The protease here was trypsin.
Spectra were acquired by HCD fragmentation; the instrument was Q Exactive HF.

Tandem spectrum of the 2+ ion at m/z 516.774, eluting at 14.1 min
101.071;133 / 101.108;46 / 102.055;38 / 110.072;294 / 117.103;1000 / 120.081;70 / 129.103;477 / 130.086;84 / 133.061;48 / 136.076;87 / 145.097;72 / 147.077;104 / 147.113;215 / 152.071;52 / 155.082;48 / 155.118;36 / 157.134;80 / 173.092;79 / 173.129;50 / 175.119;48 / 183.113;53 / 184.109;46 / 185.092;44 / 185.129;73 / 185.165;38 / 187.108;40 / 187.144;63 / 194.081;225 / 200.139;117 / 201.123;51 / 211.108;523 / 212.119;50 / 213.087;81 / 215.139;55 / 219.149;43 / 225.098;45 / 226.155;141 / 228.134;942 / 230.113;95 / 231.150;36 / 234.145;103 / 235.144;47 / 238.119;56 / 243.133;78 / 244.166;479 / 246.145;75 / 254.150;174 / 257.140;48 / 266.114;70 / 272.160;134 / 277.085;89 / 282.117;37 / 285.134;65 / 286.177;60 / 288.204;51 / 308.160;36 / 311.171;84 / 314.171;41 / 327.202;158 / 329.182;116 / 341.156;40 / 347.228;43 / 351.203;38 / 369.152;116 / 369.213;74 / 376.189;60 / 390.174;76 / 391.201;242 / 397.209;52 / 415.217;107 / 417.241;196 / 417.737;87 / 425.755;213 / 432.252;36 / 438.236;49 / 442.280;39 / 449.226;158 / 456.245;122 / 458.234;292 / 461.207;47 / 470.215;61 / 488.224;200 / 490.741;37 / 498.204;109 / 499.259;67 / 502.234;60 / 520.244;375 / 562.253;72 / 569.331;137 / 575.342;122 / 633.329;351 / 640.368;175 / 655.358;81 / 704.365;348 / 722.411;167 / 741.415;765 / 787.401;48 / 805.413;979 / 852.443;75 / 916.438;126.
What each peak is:
147.113: y1 +K
244.166: y2 +P
391.201: y3 +M[+15.9949]
520.244: y4 +E
633.329: y5 +I
704.365: y6 +A
805.413: y7 +T
228.134: b2 +VQ
329.182: b3 +T
129.103: y1-H2O
130.086: y1-NH3
226.155: y2-H2O
327.202: y3-CH4SO
456.245: y4-CH4SO
502.234: y4-H2O
569.331: y5-CH4SO
308.160: y5-H2O++
640.368: y6-CH4SO
741.415: y7-CH4SO
787.401: y7-H2O
916.438: y8-NH3
458.234: y8-H2O++
211.108: b2-NH3
311.171: b3-H2O
200.139: a2
286.177: internal TAI
314.171: internal AIE
415.217: internal TAIE
461.207: internal AIEM[+15.9949]
101.071: imm(Q)
101.108: imm(K)
102.055: imm(E)
Peptide call: VQTAIEM[+15.9949]PK
Chance of being right: 0.99
Modified residues: oxidation on M7
Chemical formula: C44H77N11O15S
Explained intensity: 55%
Bonds covered: 7 of 8
Precursor neutral mass: 1031.533 Da